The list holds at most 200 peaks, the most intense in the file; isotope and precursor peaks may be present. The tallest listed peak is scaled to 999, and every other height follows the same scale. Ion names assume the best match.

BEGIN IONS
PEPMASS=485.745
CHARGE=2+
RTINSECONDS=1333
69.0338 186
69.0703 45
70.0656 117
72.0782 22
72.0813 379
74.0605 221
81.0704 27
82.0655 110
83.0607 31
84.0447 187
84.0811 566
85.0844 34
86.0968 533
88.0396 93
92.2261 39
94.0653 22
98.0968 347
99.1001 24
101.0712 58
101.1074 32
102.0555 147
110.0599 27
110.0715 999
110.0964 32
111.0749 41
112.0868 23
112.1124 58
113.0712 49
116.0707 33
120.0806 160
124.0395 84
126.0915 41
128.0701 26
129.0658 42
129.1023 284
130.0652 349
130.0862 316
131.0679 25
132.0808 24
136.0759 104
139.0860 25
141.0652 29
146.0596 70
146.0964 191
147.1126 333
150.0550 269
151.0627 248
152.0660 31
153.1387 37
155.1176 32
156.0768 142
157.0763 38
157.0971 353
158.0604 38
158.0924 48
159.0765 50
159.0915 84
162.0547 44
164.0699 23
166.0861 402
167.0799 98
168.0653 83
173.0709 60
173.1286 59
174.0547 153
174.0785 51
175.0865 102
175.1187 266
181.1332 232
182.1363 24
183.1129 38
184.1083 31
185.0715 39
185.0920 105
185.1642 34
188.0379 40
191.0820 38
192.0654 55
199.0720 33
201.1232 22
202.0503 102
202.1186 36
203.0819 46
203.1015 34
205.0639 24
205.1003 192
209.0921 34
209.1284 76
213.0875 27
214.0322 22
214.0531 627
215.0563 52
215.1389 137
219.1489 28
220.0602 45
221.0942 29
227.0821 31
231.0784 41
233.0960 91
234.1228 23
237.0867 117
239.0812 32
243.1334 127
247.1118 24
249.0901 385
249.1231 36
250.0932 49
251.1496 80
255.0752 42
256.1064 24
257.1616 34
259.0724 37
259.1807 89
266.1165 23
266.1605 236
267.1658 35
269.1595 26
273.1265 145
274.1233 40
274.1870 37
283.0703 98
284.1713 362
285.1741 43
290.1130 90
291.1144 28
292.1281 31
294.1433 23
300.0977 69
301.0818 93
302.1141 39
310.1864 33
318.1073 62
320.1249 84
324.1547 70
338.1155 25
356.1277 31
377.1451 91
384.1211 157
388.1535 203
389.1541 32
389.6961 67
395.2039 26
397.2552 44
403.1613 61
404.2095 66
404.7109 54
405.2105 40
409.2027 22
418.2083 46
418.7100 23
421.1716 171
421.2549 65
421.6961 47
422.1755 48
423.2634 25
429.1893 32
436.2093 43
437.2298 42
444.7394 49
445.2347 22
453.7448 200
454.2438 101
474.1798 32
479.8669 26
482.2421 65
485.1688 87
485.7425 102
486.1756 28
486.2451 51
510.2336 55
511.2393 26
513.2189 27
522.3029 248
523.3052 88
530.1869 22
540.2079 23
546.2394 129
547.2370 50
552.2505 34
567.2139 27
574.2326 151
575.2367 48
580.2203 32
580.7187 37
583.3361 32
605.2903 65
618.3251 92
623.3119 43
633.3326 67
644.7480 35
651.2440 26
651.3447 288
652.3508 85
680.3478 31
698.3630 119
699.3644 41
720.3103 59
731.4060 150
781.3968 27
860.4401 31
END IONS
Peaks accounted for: y1 +K 147.1126, y2 +H 284.1713, y3 +I 397.2552, y4 +W 583.3361, y5 +D 698.3630, b1 +[Delta:H(2)C(2)]-V 126.0915, b2 +M[Oxidation] 273.1265, b3 +D 388.1535, b4 +W 574.2326, y1-H2O 129.1023, y1-NH3 130.0862, y2-H2O 266.1605, y5-H2O 680.3478, y6-CH4SO 781.3968, b2-CH4SO 209.1284, b3-CH4SO 324.1547, b4-CH4SO 510.2336, a1 98.0968, a4 546.2394, prec-CH4SO++ 453.7448, prec++ 485.7425, internal-WIH 437.2298, immonium V 72.0813, immonium K-NH3 84.0811, immonium L/I 86.0968, immonium D 88.0396, immonium K 101.1074, immonium H 110.0715, immonium W 159.0915, immonium K-NH3 isotope 85.0844, a1 isotope 99.1001, immonium H isotope 111.0749, y2-H2O isotope 267.1658, y2 isotope 285.1741, b3 isotope 389.1541, prec-CH4SO++ isotope 454.2438, prec++ isotope 486.2451, b4-CH4SO isotope 511.2393, b4 isotope 575.2367, y5 isotope 699.3644
Proposed peptide: [Delta:H(2)C(2)]-VM[Oxidation]DWIHK - more likely than not
Observed mass: 969.475 Da

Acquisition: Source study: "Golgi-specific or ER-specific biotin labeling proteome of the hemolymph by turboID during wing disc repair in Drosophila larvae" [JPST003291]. The sample is from Drosophila melanogaster. Experimental condition: material: larval hemolymph; genotype: fat body Mgat2-V5-TurboID (Golgi-targeted); treatment: wing disc ablation. Proteins were proteolysed with trypsin. Instrument used: Q Exactive. Fragmentation used: HCD.